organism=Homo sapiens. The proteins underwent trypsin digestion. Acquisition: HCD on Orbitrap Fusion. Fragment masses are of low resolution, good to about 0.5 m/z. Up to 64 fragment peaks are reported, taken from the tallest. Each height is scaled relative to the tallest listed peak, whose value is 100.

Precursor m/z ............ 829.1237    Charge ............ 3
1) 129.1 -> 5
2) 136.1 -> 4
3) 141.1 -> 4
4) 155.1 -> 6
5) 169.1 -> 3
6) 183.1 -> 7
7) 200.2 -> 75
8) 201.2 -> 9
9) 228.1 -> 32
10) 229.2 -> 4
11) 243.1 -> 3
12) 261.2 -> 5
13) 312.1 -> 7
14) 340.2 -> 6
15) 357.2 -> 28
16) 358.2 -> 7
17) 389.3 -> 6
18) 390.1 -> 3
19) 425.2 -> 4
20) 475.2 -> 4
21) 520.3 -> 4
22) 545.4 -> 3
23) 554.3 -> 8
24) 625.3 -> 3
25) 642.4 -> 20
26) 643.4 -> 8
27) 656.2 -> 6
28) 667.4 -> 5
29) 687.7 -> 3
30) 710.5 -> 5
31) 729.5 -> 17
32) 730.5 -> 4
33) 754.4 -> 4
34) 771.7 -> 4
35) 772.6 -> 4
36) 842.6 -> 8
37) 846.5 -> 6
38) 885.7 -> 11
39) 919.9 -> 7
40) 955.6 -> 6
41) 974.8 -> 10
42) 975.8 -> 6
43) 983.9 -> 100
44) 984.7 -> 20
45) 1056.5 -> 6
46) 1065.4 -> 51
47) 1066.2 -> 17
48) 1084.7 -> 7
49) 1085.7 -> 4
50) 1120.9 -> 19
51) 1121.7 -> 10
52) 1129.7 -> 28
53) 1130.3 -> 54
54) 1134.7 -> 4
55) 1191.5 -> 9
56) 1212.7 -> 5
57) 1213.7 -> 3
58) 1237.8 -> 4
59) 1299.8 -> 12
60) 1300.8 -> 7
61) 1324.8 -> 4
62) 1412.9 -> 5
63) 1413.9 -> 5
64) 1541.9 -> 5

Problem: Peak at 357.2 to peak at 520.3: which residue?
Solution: Gap of 163.1 observed, consistent with residue mass 163.1 for tyrosine (Y).

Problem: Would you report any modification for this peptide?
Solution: Nope.

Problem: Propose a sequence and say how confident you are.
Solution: NIEYPVDLEISKELLSPGVKNK
ID confidence: very high

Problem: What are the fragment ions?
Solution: 129.1 (y1-18), 136.1 (imm. Y), 200.2 (a2), 228.1 (b2), 243.1 (y2-18), 261.2 (y2), 340.2 (b3-17), 357.2 (b3), 358.2 (b3+i), 389.3 (y3), 520.3 (b4), 545.4 (y5), 625.3 (y6-17), 642.4 (y6), 643.4 (y6+i), 729.5 (y7), 730.5 (y7+i), 771.7 (y14^2), 842.6 (y8), 885.7 (y16^2), 955.6 (y9), 974.8 (y18-18^2), 983.9 (y18^2), 1065.4 (y19^2), 1084.7 (y10), 1085.7 (y10+i), 1120.9 (y20-18^2), 1129.7 (y20^2), 1212.7 (y11), 1213.7 (y11+i), 1299.8 (y12), 1300.8 (y12+i), 1412.9 (y13), 1413.9 (y13+i), 1541.9 (y14)

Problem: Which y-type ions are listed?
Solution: y2, y3, y5, y6, y7, y8, y9, y10, y11, y12, y13, y14, y16, y18, y19 and y20.

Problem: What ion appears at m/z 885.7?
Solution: That peak, m/z 885.7, is y16^2: the last 16 residues (DLEISKELLSPGVKNK), charge 2+.